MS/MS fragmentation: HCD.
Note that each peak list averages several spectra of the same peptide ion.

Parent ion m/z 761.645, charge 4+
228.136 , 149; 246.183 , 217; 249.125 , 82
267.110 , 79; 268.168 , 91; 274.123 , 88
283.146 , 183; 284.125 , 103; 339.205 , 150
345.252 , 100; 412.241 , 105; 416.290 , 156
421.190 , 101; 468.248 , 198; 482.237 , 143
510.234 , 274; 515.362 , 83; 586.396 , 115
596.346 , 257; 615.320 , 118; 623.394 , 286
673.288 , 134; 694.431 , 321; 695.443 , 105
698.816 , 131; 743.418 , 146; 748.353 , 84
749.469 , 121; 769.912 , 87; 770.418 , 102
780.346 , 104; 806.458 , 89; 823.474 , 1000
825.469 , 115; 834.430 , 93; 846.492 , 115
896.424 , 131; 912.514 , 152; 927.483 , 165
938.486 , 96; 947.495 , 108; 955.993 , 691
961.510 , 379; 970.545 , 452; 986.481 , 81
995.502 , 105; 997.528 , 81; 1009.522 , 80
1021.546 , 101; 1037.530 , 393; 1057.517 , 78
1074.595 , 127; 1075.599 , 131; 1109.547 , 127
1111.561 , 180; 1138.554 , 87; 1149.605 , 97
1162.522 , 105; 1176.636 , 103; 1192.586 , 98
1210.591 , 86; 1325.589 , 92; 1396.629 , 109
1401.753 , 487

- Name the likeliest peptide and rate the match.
  NLKPVAAEFYGSVEHPQTYYYAVAVVK
Confidence in the match: confident, 99%

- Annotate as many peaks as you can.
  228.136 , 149 b2; 246.183 , 217 y2; 249.125 , 82 ?
267.110 , 79 int. EH; 268.168 , 91 b5-NH3²⁺; 274.123 , 88 ?
283.146 , 183 ?; 284.125 , 103 ?; 339.205 , 150 b3-NH3
345.252 , 100 y3; 412.241 , 105 b8²⁺; 416.290 , 156 y4
421.190 , 101 ?; 468.248 , 198 int. PVAAE; 482.237 , 143 ?
510.234 , 274 ?; 515.362 , 83 y5; 586.396 , 115 y6
596.346 , 257 ?; 615.320 , 118 int. PVAAEF; 623.394 , 286 b6
673.288 , 134 ?; 694.431 , 321 b7; 695.443 , 105 b7+i
698.816 , 131 ?; 743.418 , 146 ?; 748.353 , 84 ?
749.469 , 121 y7; 769.912 , 87 y13²⁺; 770.418 , 102 y13²⁺+i
780.346 , 104 ?; 806.458 , 89 ?; 823.474 , 1000 b8
825.469 , 115 ?; 834.430 , 93 y14²⁺; 846.492 , 115 ?
896.424 , 131 ?; 912.514 , 152 ?; 927.483 , 165 y16²⁺
938.486 , 96 ?; 947.495 , 108 ?; 955.993 , 691 y17²⁺
961.510 , 379 ?; 970.545 , 452 b9; 986.481 , 81 ?
995.502 , 105 ?; 997.528 , 81 ?; 1009.522 , 80 ?
1021.546 , 101 ?; 1037.530 , 393 y18²⁺; 1057.517 , 78 ?
1074.595 , 127 ?; 1075.599 , 131 y9; 1109.547 , 127 ?
1111.561 , 180 ?; 1138.554 , 87 ?; 1149.605 , 97 ?
1162.522 , 105 ?; 1176.636 , 103 y10; 1192.586 , 98 ?
1210.591 , 86 ?; 1325.589 , 92 ?; 1396.629 , 109 ?
1401.753 , 487 y12

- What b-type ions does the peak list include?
  b2, b6, b7, b8 and b9.

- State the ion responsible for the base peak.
  m/z 823.474 corresponds to b8, i.e. the first 8 residues (NLKPVAAE), charge 1+.

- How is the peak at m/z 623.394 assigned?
  It is b6 at m/z 623.394: the first 6 residues (NLKPVA), charge 1+.

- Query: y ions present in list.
  y2, y3, y4, y5, y6, y7, y9, y10, y12, y13, y14, y16, y17 and y18.